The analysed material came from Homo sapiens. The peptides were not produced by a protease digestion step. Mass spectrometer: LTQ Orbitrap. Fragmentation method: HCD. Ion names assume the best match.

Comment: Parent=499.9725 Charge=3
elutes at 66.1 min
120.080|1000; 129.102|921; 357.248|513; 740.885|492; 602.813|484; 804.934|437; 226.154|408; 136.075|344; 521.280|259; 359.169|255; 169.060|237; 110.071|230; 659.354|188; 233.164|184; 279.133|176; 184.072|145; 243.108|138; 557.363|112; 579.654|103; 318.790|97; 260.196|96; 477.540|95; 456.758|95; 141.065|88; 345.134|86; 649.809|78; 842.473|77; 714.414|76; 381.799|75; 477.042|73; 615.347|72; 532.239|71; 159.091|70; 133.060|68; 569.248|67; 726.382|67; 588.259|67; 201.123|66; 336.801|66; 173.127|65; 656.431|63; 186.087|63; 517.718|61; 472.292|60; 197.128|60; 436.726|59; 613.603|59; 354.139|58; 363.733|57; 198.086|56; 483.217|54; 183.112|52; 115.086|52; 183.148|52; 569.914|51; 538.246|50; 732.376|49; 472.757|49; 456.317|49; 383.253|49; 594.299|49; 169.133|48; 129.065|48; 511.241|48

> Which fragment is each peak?
* 260.196 = y2
* 357.248 = y3
* 456.317 = y4
* 557.363 = y5
* 656.431 = y6
* 615.347 = b5
* 714.414 = b6
* 842.473 = b7
* 183.148 = a2
* 120.080 = imm(F)

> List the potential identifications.
LPKFEVQVTVPKI
Est. probability: 99%

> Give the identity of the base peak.
Identity of m/z 120.080: imm(F) - the immonium ion of phenylalanine.

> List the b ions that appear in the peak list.
b5, b6 and b7.